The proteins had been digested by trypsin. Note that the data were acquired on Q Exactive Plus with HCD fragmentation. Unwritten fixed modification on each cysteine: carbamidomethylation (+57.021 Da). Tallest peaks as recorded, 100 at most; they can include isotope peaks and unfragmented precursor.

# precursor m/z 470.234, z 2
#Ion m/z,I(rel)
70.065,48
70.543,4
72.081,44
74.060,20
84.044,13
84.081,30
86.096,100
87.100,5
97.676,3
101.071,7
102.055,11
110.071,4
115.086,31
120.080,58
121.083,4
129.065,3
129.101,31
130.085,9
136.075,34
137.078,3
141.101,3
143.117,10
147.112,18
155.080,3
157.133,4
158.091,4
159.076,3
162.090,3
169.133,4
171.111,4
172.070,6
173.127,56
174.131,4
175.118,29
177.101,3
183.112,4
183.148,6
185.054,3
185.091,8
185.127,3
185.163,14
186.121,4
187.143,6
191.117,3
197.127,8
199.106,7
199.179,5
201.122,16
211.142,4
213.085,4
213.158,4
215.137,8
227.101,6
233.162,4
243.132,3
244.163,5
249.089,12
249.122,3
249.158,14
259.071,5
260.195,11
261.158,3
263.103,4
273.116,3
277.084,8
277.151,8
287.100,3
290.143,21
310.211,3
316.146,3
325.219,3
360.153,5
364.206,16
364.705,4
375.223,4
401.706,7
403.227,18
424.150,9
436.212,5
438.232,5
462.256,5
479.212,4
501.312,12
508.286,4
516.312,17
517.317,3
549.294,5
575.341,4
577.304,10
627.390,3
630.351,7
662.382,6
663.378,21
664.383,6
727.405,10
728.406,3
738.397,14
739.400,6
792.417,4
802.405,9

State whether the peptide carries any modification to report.
Yes, modified as follows: oxidation on M1 and deamidation on N6.

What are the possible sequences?
M(ox)EFIIN(deam)R - 99%

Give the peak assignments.
- 175.12: y1+
- 290.14: y2+
- 403.23: y3+
- 516.31: y4+
- 663.38: y5+
- 792.42: y6+
- 277.08: b2+
- 424.15: b3+
- 158.09: y1-NH3+
- 273.12: y2-NH3+
- 213.09: b2-CH4SO+
- 259.07: b2-H2O+
- 360.15: b3-CH4SO+
- 249.09: a2+
- 438.23: prec-CH4SO++
- 84.04: immonium E-H2O
- 86.10: immonium L/I
- 102.06: immonium E
- 120.08: immonium F
- 87.10: immonium L/I isotope
- 121.08: immonium F isotope
- 517.32: y4+ isotope
- 664.38: y5+ isotope

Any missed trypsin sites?
The peptide contains none.

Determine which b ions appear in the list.
b2 and b3.

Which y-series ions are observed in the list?
y1, y2, y3, y4, y5 and y6.

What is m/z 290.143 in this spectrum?
The identity of the m/z 290.143 peak is y2+: the last 2 residues (NR), charge 1+.